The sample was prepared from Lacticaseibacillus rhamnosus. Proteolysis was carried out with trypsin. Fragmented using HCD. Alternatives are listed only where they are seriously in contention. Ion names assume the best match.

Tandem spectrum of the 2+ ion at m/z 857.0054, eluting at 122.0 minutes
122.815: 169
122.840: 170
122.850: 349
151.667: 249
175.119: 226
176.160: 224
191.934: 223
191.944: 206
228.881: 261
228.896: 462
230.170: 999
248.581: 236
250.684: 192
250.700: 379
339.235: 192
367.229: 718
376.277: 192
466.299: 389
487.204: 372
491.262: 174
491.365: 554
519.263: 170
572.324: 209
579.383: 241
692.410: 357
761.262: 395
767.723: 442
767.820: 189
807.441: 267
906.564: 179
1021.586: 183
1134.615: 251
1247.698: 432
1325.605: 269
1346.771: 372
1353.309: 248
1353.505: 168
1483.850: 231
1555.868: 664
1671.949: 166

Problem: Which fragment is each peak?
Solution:
ion	m/z
y1 +R	175.119
y6	692.410
y7 +D	807.441
y10 +LVD	1134.615
y11 +I	1247.698
y12 +V	1346.771
b1 +(+229.16)-H	367.229
b2 +V	466.299
b3 +I	579.383
b6 +LVD	906.564
b7 +D	1021.586
a1	339.235
intact tag	230.170

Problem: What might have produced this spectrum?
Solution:
- (+229.16)-HVILVDDVIFTGR: fairly high

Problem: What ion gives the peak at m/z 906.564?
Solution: m/z 906.564, ion b6, the first 6 residues (HVILVD), charge 1+.

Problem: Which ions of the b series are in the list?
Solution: b1, b2, b3, b6 and b7.

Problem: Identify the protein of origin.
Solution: Bifunctional protein PyrR (pyrR, A0A0D6UDR4), residues 100 to 112.

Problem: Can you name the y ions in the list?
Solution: y1, y6, y7, y10, y11 and y12.